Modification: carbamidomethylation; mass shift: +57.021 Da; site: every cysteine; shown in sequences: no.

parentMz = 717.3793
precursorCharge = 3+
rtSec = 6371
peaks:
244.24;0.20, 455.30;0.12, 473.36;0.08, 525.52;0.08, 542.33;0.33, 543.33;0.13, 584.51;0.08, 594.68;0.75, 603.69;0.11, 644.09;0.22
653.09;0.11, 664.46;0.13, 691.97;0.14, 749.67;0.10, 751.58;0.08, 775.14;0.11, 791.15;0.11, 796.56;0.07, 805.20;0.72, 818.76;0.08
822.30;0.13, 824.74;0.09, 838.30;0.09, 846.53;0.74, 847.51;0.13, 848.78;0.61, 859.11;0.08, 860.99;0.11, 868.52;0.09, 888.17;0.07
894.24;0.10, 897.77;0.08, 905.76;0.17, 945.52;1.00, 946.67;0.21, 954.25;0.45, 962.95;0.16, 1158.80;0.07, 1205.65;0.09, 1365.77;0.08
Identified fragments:
y2+ +PK: 244.24
y5+ +VQI: 584.51
y7+ +FD: 846.53
y8+ +V: 945.52
y8++: 473.36
y10+ +NV: 1158.80
y14++: 805.20
y15++ +S: 848.78
y16++ +N: 905.76
y17++ +N: 962.95
b4+: 455.30
b5+ +S: 542.33
b11+: 1205.65
b11++: 603.69
b12++ +V: 653.09
b16++: 897.77
b17++ +I: 954.25
y12-H2O+: 1365.77
b11-H2O++: 594.68
b14-H2O++: 775.14
b15-H2O++: 824.74
y11++ or b12-H2O++: 644.09
b5+ isotope: 543.33
y7+ isotope: 847.51
y8+ isotope: 946.67
ID: [Formyl]-VVNNSPQPQNVVFDVQIPK (moderate, 80%)
Observed mass: 2149.116 Da

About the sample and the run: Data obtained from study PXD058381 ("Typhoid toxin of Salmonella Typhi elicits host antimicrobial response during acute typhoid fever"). The sample analysed here came from Homo sapiens. Recorded for this sample: material: blood plasma, immunodepleted of 14 abundant proteins. Peptides were generated by digestion with trypsin. The mass spectrometer used was LTQ Orbitrap Elite, with CID as the fragmentation method. Fragment m/z values are accurate only to about 0.5.